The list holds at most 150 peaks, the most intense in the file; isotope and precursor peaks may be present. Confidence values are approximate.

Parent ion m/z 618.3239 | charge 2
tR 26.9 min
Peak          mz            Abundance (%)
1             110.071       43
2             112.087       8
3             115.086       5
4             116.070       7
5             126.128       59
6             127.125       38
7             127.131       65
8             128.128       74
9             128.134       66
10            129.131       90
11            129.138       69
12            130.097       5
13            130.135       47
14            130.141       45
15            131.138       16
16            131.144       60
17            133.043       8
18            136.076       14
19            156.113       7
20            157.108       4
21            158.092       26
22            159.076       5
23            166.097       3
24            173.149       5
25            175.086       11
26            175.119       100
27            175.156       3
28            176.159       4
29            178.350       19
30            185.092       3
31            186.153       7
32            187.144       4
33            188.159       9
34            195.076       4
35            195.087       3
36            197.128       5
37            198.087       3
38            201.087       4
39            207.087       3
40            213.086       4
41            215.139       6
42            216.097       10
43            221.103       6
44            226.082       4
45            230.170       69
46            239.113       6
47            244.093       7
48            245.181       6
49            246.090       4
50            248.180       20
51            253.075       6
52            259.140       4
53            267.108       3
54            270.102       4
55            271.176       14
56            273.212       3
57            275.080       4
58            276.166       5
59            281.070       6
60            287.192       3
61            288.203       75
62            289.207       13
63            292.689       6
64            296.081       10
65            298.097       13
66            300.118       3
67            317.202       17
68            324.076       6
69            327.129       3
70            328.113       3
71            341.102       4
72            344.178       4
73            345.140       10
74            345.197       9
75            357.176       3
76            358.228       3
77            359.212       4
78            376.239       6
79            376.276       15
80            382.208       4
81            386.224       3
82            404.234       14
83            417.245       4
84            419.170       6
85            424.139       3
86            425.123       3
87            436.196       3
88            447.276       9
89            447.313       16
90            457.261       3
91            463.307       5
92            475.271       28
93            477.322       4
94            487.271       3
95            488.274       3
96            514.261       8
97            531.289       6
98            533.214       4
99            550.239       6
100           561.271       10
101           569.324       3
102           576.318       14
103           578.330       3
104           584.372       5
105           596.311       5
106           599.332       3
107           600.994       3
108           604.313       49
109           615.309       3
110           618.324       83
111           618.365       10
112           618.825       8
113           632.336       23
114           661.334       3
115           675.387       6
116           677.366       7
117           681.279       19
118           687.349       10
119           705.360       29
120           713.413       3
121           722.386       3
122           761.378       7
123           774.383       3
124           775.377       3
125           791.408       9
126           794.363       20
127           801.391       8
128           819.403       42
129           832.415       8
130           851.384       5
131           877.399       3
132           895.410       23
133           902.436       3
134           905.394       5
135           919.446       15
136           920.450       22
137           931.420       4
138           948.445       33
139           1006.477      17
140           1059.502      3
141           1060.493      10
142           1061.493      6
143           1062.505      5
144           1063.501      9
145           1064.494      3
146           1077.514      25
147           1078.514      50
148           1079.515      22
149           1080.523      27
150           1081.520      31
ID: [+229.1629]-SSAETNELR (confidence 0.99)
Mods: a TMT 6/10/11-plex tag on the N-terminus; Calculated monoisotopic mass: 1234.6356 Da; Mass error: -1.9 ppm; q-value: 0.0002
Annotated peaks:
112.087 → imm R-NH3
126.128 → tag reporter
127.125 → tag reporter
127.131 → tag reporter
128.128 → tag reporter
128.134 → tag reporter
129.131 → tag reporter
129.138 → tag reporter
130.135 → tag reporter
130.141 → tag reporter
131.138 → tag reporter
131.144 → tag reporter
157.108 → y1-H2O
158.092 → y1-NH3
159.076 → int SA
175.119 → y1
198.087 → int TN-H2O
201.087 → int AE
216.097 → int TN
226.082 → int NE-H2O
230.170 → tag ion
244.093 → int NE
271.176 → y2-NH3
288.203 → y2
289.207 → y2 13C
317.202 → b1
327.129 → int ETN-H2O
345.140 → int ETN
357.176 → int NEL
376.239 → a2
386.224 → b2-H2O
404.234 → b2
417.245 → y3
447.276 → a3
457.261 → b3-H2O
475.271 → b3
514.261 → y4-NH3
531.289 → y4
576.318 → a4
604.313 → b4
615.309 → y5-NH3
618.324 → prec^2
618.825 → prec^2 13C
632.336 → y5
677.366 → a5
687.349 → b5-H2O
705.360 → b5
761.378 → y6
791.408 → a6
801.391 → b6-H2O
819.403 → b6
832.415 → y7
919.446 → y8
920.450 → a7
931.420 → b7-NH3
948.445 → b7

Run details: The study covers Homo sapiens and Mus musculus. Experimental condition: material: patient-derived xenograft tumor; clinical group: ER-positive breast cancer; fraction: 05. Proteolytic enzyme: trypsin. The mass spectrometer used was LTQ Orbitrap, with HCD as the fragmentation method.